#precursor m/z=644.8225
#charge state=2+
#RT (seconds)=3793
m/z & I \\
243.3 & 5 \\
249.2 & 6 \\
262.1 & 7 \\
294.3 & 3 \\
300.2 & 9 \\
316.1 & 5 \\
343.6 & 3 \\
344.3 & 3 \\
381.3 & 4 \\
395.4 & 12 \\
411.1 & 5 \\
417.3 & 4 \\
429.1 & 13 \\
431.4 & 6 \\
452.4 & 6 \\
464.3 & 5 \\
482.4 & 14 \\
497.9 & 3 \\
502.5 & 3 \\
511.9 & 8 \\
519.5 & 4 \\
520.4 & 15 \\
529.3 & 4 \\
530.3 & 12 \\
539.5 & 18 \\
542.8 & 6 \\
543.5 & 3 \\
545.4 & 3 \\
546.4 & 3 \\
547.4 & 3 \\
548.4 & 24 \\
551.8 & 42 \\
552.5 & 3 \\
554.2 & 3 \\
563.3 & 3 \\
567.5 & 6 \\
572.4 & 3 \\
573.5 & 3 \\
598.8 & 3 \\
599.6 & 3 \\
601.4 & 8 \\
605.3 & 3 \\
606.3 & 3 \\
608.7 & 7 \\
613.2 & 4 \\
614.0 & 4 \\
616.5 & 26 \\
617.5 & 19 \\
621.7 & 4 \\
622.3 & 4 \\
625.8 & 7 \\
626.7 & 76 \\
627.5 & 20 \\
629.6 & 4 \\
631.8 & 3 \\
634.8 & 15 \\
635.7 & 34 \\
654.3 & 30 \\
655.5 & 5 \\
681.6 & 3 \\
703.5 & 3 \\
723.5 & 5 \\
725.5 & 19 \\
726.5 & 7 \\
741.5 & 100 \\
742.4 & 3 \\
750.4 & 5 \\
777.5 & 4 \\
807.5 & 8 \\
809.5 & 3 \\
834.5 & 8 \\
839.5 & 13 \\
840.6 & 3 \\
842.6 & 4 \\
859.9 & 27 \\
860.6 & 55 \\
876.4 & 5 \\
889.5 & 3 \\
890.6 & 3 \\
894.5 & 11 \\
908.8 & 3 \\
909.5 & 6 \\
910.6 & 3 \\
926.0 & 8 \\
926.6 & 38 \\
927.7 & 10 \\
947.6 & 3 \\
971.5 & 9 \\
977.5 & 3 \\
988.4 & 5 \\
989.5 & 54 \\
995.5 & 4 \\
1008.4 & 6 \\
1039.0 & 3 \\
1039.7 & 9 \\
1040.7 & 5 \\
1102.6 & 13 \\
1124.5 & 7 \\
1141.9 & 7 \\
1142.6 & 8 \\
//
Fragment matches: y5 at 545.4 | y8 +LSD at 860.6 | y9 +E at 989.5 | y10 +I at 1102.6 | y10++ at 551.8 | y11++ +E at 616.5 | b4 at 429.1 | b3 or y2 at 300.2 | b10-H2O or y9-H2O at 971.5 | precursor-H2O++ at 635.7
ID: GEIELSDGSTFK[Label:13C(6)] (near certain, 98%)
Modifications: a heavy SILAC label on K12 | Molecular formula: C49[13C]6H87N13O22 | Precursor error: +1.1 ppm | Source protein: Nucleoporin NUP192 (NUP192, P47054) | Precursor neutral mass: 1287.630 Da

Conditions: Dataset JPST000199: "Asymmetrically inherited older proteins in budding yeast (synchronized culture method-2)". The analysed material came from Saccharomyces cerevisiae. Experimental condition: run type: fraction series; material: mother cells; time: one synchronized cell cycle from virgin G1 cells; fraction: 2. Digested with trypsin. Acquisition was done on LTQ Orbitrap. Fragment tolerance: 0.5 m/z.